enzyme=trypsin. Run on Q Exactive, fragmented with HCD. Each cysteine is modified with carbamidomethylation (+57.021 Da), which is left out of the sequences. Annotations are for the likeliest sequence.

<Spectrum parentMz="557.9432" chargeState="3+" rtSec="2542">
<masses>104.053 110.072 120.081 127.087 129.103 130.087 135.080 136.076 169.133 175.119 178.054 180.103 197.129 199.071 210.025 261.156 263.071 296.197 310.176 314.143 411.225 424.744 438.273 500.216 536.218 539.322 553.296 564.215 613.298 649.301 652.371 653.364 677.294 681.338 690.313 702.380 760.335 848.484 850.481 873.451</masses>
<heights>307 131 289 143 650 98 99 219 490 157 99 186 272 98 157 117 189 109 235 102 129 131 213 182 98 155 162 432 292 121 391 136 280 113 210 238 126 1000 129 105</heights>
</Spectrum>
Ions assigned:
y7: 848.484
y1-H2O: 129.103
int PV-CO: 169.133
b5: 564.215
y5: 652.371
imm. M: 104.053
b6-CH4SO: 613.298
imm. F: 120.081
b6: 677.294
int PV: 197.129
int PVVDKY: 702.380
y2: 310.176
imm. Y: 136.076
y3: 438.273
b2: 263.071
b5-CH4SO: 500.216
y4: 553.296
int PVVDK: 539.322
y7²⁺: 424.744
int PVVD: 411.225
b7-CH4SO: 760.335
a6: 649.301
int PVV: 296.197
y1-NH3: 130.087
b2-CH4SO: 199.071
a5: 536.218
Assignment: M[Oxidation]DGPFIM[Oxidation]PVVDKYK
Probability correct: 0.99
Precursor mass error: +1.8 ppm
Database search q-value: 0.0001
Precursor neutral mass: 1670.808 Da
Residues whose order the peaks leave open: M1-D2, G3-F5, P8-V9, Y13-K14